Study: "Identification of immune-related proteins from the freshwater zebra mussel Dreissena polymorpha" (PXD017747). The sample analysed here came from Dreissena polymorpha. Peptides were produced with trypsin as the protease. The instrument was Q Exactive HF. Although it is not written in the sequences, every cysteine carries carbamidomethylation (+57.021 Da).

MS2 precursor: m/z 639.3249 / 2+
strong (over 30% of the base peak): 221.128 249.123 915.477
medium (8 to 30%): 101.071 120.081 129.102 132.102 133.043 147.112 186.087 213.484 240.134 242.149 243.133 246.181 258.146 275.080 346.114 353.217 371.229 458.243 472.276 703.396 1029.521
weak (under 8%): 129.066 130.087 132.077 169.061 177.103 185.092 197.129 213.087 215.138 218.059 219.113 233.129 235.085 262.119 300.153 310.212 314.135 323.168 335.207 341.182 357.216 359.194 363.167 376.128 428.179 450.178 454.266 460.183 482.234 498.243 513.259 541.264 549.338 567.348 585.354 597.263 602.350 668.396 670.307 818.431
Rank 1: TFNPDTNLEVK - 99%
Molecular formula: C56H88N14O20; Theoretical neutral mass: 1276.6299 Da; Matched intensity: 55%; Backbone bonds with an ion: 7 of 10; From protein: Uncharacterized protein (DPMN_187128, A0A9D4DMR7); Species: Dreissena polymorpha; Observed mass: 1276.635 Da; Residues whose order the peaks leave open: T1-F2, N7-E9
Identified fragments: a2 (221.13) | y8 (915.48) | b2 (249.12) | y1-H2O (129.10) | imm. F (120.08) | internal-LE (243.13) | y8²⁺ (458.24) | y1 (147.11) | y2 (246.18) | y9 (1029.52) | y6 (703.40) | internal-FN (262.12) | y7 (818.43) | internal-PDTNL (541.26) | internal-PDTNLE (670.31) | y5 (602.35) | internal-NPDT (428.18) | internal-PD (213.09) | internal-LE-CO (215.14) | y1-NH3 (130.09) | b3 (363.17) | internal-PD-CO (185.09) | y3-H2O (357.22) | internal-PDT (314.14)